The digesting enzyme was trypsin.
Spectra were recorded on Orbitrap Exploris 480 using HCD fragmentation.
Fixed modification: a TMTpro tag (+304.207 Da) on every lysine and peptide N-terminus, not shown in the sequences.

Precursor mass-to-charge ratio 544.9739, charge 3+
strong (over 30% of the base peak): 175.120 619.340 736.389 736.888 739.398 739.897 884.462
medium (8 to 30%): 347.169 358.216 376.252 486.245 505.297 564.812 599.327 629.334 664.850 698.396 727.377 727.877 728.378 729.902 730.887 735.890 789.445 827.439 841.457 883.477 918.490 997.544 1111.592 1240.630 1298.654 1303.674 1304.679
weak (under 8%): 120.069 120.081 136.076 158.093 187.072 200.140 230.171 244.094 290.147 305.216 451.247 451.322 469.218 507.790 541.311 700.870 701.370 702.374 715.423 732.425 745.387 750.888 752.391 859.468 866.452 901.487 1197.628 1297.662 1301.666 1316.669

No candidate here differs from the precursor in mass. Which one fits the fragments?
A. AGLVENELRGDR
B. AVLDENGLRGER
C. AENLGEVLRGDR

C fits best. Matches (b and y ions) = 7 for A, 4 for B and 17 for C.

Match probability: 0.99
Fragment ions: 158.093 -> y1-NH3, 175.120 -> y1, 187.072 -> internal-GE, 244.094 -> internal-EN, 290.147 -> y2, 305.216 -> whole tag, 347.169 -> y3, 358.216 -> y6++, 376.252 -> b1, 451.247 -> y8++, 486.245 -> y4-NH3, 505.297 -> b2, 507.790 -> y9++, 564.812 -> y10++, 599.327 -> y5-NH3, 619.340 -> b3, 629.334 -> y11++, 698.396 -> y6-NH3, 715.423 -> y6, 729.902 -> b11++, 732.425 -> b4, 789.445 -> b5, 827.439 -> y7-NH3, 883.477 -> y8-H2O, 884.462 -> y8-NH3, 901.487 -> y8, 918.490 -> b6, 997.544 -> y9-NH3, 1111.592 -> y10-NH3, 1240.630 -> y11-NH3